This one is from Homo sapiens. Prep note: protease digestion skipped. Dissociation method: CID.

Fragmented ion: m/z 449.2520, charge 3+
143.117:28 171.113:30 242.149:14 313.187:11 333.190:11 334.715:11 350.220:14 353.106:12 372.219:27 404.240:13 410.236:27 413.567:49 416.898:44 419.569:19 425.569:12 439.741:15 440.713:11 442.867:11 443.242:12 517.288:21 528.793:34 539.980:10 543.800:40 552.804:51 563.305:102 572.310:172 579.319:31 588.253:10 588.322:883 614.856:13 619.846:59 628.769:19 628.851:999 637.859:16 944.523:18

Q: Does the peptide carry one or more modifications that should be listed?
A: No, none.

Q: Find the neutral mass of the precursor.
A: 1344.734 Da, obtained as 3 × (m/z − 1.00728).

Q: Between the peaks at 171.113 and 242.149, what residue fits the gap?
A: Subtraction gives 71.036, which matches the residue mass of alanine (A) (71.037).

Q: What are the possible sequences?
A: AVAASKERSGVSLA - 0.99

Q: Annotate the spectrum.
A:
ion	m/z
a2	143.117
b2	171.113
b3	242.149
b4	313.187
y10++	517.288
b11++	528.793
y11-H2O++	543.800
y11++	552.804
b12-H2O++	563.305
b12++	572.310
y12-H2O++	579.319
y12++	588.322
b13-H2O++	619.846
b13++	628.851
y13++	637.859

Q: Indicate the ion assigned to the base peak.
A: m/z 628.851 is b13++: the first 13 residues (AVAASKERSGVSL), charge 2+.

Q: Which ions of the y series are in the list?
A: y10, y11, y12 and y13.

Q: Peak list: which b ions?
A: b2, b3, b4, b11, b12 and b13.